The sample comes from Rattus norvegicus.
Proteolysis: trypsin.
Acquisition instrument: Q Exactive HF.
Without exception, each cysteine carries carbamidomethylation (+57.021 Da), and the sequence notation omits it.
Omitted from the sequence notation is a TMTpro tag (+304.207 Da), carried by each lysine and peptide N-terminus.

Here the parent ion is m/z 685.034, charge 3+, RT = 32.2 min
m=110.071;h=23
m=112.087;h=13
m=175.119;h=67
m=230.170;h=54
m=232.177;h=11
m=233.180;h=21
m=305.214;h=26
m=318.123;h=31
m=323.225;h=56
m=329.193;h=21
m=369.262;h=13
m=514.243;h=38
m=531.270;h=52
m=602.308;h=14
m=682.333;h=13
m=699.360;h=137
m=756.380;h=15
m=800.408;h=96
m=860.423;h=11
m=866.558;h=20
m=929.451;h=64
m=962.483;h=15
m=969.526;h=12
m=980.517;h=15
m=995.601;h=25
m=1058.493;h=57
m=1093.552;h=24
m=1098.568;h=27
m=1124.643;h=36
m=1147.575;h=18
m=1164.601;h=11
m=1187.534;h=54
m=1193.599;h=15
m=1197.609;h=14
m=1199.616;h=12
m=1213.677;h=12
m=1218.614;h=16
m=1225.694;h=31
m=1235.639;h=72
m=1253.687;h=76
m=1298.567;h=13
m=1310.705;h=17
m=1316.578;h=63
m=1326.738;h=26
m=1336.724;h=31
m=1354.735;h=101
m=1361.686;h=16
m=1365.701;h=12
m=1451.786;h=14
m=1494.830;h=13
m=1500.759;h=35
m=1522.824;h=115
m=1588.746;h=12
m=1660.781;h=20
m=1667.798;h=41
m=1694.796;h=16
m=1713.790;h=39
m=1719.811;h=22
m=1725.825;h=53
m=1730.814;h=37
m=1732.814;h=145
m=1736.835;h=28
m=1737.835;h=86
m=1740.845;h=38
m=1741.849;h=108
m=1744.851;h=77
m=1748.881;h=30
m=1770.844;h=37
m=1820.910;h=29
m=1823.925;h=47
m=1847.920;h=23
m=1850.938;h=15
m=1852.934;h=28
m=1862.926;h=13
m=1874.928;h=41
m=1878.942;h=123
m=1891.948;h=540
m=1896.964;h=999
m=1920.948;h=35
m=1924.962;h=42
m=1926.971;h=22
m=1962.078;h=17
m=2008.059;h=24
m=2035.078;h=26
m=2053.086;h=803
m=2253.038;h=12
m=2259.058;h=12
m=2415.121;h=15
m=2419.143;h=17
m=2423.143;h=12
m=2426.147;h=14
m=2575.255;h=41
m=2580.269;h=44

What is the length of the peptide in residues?
Residues: 12.

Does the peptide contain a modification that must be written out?
The answer is no.

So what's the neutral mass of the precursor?
The m/z less the proton mass (1.00728), all multiplied by 3, is 2052.080 Da.

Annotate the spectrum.
175.119 → y1
531.270 → y4
602.308 → y5
699.360 → y6
800.408 → y7
929.451 → y8
1058.493 → y9
1187.534 → y10
1316.578 → y11
369.262 → b1(2+)
866.558 → b2
995.601 → b3
1124.643 → b4
1253.687 → b5
1354.735 → b6
1451.786 → b7
1522.824 → b8
318.123 → y2-NH3
514.243 → y4-NH3
682.333 → y6-NH3
1298.567 → y11-H2O
1336.724 → b6-H2O
1225.694 → a5
1326.738 → a6
1494.830 → a8
2053.086 → prec
112.087 → immonium R-NH3
305.214 → intact tag

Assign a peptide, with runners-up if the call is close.
KEEEETPAPVCR
Chance of being right: 99%

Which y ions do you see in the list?
y1, y4, y5, y6, y7, y8, y9, y10 and y11.

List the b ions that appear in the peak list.
b1, b2, b3, b4, b5, b6, b7 and b8.

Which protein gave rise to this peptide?
E3 ubiquitin-protein ligase HERC2 (Herc2, A0A0G2JUC9), residues 83 to 94.